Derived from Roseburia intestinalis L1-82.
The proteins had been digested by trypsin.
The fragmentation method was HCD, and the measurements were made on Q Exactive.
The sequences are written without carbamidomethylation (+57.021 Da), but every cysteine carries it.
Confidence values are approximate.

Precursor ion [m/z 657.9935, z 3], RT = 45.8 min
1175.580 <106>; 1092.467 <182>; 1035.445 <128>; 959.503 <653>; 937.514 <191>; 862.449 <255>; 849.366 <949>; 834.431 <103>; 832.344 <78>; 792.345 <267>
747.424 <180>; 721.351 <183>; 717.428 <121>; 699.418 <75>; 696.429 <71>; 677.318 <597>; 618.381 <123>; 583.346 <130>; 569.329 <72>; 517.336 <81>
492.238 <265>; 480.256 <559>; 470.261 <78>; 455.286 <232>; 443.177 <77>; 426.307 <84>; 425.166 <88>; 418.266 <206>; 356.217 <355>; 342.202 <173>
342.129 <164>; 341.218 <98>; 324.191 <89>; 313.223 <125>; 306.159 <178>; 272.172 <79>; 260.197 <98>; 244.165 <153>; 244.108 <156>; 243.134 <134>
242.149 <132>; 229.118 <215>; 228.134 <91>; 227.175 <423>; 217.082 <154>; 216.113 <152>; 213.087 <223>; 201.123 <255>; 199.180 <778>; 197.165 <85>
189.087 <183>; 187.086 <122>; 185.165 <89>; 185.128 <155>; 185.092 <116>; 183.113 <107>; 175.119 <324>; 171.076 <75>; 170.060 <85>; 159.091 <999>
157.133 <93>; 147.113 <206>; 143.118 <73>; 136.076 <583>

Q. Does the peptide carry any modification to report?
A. No modification to report.

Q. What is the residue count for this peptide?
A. It contains 17 residues.

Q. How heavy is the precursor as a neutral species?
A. A neutral mass of 1970.959 Da follows from (m/z − 1.00728) × 3.

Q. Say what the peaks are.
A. 175.119 = y_1 +R, 306.159 = y_2 +M, 492.238 = y_3 +W, 677.318 = y_5 +GQ, 792.345 = y_6 +D, 849.366 = y_7 +G, 1035.445 = y_8 +W, 1092.467 = y_9 +G, 313.223 = b_3 +KIA, 426.307 = b_4 +L, 717.428 = b_7 +FGS, 937.514 = b_9 +YG, 832.344 = y_7-NH3, 699.418 = b_7-H2O, 136.076 = Imm-Y, 159.091 = Imm-W

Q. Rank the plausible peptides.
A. KIALFGSYGWGDGQWMR
ID confidence: very strong
Looks chimeric with: LIEVIAGVNTPDETVSAIK (3+), giving 147.113 = y_1, 227.175 = b_2, 260.197 = y_2, 356.217 = b_3, 418.266 = y_4, 455.286 = b_4, 517.336 = y_5, 618.381 = y_6, 696.429 = b_7, 747.424 = y_7, 862.449 = y_8, 959.503 = y_9